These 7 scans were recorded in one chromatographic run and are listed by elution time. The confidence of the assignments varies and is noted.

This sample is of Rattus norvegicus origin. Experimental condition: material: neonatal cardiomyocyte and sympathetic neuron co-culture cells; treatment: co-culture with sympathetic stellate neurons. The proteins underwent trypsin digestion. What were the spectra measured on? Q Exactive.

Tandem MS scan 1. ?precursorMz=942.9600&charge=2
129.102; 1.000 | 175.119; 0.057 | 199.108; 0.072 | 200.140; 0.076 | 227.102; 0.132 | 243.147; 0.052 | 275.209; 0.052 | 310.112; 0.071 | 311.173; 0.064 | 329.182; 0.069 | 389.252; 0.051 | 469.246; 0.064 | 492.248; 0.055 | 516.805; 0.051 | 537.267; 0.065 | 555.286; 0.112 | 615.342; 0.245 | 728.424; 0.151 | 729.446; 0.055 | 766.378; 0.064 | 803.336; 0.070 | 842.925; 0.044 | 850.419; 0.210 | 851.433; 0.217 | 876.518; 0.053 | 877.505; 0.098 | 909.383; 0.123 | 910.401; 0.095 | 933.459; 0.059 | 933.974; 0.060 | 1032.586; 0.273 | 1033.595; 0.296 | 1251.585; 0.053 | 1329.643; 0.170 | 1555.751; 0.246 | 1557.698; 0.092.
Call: EAKPEPMEEDLPENKK selected as M+1
P(correct): 90%
Competing matches: nothing close
Formula: C80H130N20O30S | Intensity explained: 50% | Bonds covered: 6 of 15 | Species: Rattus norvegicus
Assignments:
* 275.209 = y2
* 389.252 = y3
* 615.342 = y5
* 728.424 = y6
* 1329.643 = y11
* 1555.751 = y13
* 329.182 = b3
* 555.286 = b5
* 129.102 = y1-H2O
* 311.173 = b3-H2O
* 537.267 = b5-H2O
* 933.459 = precursor-H2O^2
* 469.246 = int. PENK

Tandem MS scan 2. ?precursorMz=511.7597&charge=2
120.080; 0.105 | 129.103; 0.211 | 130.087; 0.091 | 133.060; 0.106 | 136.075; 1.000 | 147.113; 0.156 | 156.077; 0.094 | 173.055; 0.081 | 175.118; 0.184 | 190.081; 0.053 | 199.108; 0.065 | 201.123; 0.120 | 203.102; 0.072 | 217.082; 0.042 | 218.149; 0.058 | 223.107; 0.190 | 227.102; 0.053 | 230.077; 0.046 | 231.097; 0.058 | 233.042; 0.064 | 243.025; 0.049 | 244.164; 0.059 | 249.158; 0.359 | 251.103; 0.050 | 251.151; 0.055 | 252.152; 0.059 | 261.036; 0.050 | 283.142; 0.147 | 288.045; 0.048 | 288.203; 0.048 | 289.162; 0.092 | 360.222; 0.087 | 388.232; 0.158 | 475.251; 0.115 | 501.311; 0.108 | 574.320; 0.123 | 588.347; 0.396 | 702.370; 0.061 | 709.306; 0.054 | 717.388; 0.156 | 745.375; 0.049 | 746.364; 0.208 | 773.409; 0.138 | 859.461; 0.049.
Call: YLGDVN[Deamidated]NVK
P(correct): 90%
Competing matches: YLGDVNN[Deamidated]VK (5%)
Formula: C45H71N11O16 | Error: -3.1 ppm | Intensity explained: 43% | Bonds covered: 6 of 8 | Species: Rattus norvegicus
Assignments (best match):
* 147.113 = y1
* 360.222 = y3
* 475.251 = y4
* 574.320 = y5
* 746.364 = y7
* 859.461 = y8
* 129.103 = y1-H2O
* 130.087 = y1-NH3
* 249.158 = a2
* 136.075 = immonium Y

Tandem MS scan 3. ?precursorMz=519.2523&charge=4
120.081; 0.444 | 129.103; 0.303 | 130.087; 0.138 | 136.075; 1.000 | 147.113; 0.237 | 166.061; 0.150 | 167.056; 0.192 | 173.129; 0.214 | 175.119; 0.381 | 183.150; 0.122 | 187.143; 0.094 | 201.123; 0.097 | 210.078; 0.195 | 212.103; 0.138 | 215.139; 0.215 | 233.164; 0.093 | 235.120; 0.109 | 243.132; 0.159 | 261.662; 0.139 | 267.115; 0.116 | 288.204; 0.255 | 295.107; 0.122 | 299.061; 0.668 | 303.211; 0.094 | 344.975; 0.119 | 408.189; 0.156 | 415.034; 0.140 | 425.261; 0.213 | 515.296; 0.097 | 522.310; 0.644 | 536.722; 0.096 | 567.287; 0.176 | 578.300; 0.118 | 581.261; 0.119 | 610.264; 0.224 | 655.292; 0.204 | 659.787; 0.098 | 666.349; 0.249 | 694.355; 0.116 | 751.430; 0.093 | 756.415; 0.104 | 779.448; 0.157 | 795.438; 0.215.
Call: [Formyl]-HEEHERPEFVAYPHLR
P(correct): 80%
Competing matches: anything else (20%)
Assignments:
* 175.119 = y1
* 288.204 = y2
* 425.261 = y3
* 522.310 = y4
* 261.662 = y4^2
* 756.415 = y6
* 166.061 = b1
* 295.107 = b2
* 536.722 = b8^2
* 610.264 = b9^2
* 659.787 = b10^2
* 235.120 = int. PH
* 120.081 = immonium F
* 136.075 = immonium Y

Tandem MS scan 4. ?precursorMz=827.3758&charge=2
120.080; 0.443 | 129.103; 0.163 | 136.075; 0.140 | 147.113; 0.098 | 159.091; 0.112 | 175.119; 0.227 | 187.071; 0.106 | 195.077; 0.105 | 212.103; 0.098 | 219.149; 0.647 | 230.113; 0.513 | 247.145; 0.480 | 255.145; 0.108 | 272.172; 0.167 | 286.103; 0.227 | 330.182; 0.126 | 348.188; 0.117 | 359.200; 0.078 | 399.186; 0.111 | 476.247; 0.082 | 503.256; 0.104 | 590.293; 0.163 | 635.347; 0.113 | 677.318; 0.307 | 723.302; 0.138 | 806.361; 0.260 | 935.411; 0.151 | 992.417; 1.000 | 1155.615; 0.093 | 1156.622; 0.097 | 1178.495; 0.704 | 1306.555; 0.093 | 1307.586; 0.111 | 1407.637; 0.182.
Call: FVTQWGEESSGSSPR
P(correct): 99%
Competing matches: nothing close
Formula: C71H104N20O26 | Error: -3.6 ppm | Intensity explained: 82% | Bonds covered: 12 of 14 | Species: Rattus norvegicus
Assignments:
* 175.119 = y1
* 272.172 = y2
* 359.200 = y3
* 503.256 = y5
* 590.293 = y6
* 677.318 = y7
* 806.361 = y8
* 935.411 = y9
* 992.417 = y10
* 1178.495 = y11
* 1306.555 = y12
* 1407.637 = y13
* 247.145 = b2
* 348.188 = b3
* 476.247 = b4
* 255.145 = y2-NH3
* 330.182 = b3-H2O
* 219.149 = a2
* 187.071 = int. GE
* 212.103 = int. TQ-H2O
* 230.113 = int. TQ
* 120.080 = immonium F
* 159.091 = immonium W

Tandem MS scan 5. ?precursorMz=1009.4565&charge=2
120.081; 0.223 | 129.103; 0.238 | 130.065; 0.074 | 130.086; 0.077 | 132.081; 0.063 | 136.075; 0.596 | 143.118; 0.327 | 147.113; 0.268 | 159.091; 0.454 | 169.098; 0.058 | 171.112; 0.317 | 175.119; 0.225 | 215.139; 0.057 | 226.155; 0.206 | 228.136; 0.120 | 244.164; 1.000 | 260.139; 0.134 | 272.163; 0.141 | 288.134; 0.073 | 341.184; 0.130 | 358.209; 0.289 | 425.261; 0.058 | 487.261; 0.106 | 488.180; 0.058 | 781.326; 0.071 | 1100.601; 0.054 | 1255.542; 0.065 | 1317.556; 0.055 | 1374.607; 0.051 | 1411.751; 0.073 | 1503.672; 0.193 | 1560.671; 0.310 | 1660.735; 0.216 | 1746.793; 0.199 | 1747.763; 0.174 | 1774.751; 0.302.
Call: GITWGEDTLMEYLENPK plus a sodium ion in place of a proton (+21.982 Da), site not determined
P(correct): 90%
Competing matches: nothing close
Assignments:
* 147.113 = y1
* 244.164 = y2
* 358.209 = y3
* 487.261 = y4
* 1374.607 = y11
* 1503.672 = y12
* 1560.671 = y13
* 1746.793 = y14
* 171.112 = b2
* 272.163 = b3
* 781.326 = b7
* 1255.542 = b11
* 1660.735 = b14
* 1774.751 = b15
* 129.103 = y1-H2O
* 130.086 = y1-NH3
* 226.155 = y2-H2O
* 341.184 = y3-NH3
* 143.118 = a2
* 215.139 = int. IT
* 260.139 = int. TW-CO
* 288.134 = int. TW
* 136.075 = immonium Y
* 159.091 = immonium W

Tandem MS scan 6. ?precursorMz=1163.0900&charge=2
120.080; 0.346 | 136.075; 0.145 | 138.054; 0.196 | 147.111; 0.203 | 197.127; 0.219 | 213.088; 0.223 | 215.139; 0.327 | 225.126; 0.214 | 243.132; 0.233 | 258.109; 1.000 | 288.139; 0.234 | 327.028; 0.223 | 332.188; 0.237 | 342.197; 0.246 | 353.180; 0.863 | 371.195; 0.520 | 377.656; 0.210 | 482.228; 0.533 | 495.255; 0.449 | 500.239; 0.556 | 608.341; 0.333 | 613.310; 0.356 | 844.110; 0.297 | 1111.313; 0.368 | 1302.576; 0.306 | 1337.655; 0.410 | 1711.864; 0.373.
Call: EIQEILDFSENLGDLIYGQK selected as M+1
P(correct): 80%
Competing matches: EIQEILDFSEN[Deamidated]LGDLIYGQK (10%)
Species: Rattus norvegicus
Assignments (best match):
* 147.111 = y1
* 332.188 = y3
* 495.255 = y4
* 608.341 = y5
* 1711.864 = y15
* 243.132 = b2
* 371.195 = b3
* 500.239 = b4
* 613.310 = b5
* 225.126 = b2-H2O
* 353.180 = b3-H2O
* 482.228 = b4-H2O
* 215.139 = a2
* 258.109 = int. QE
* 120.080 = immonium F
* 136.075 = immonium Y

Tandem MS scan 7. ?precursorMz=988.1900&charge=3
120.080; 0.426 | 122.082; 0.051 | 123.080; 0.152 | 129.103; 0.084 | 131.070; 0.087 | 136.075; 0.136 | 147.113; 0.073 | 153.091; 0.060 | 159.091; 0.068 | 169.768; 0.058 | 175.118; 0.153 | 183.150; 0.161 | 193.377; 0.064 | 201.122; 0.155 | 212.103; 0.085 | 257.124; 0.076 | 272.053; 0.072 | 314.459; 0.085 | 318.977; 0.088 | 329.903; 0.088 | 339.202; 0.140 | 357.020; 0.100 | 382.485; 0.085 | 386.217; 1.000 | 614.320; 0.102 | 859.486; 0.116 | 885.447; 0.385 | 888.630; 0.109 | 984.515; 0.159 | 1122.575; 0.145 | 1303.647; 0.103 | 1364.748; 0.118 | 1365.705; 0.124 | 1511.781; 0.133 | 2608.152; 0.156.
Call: EVMQVLSHVVLEFPLQQVDGVLDPNR selected as M+1
P(correct): 85%
Competing matches: anything else (15%)
Formula: C132H213N35O40S | Intensity explained: 59% | Bonds covered: 7 of 25 | Species: Rattus norvegicus
Assignments:
* 175.118 = y1
* 386.217 = y3
* 614.320 = y5
* 885.447 = y8
* 984.515 = y9
* 1364.748 = b12
* 1511.781 = b13
* 1122.575 = y20-H2O^2
* 201.122 = a2
* 212.103 = int. PN
* 257.124 = int. QQ
* 339.202 = int. PLQ
* 120.080 = immonium F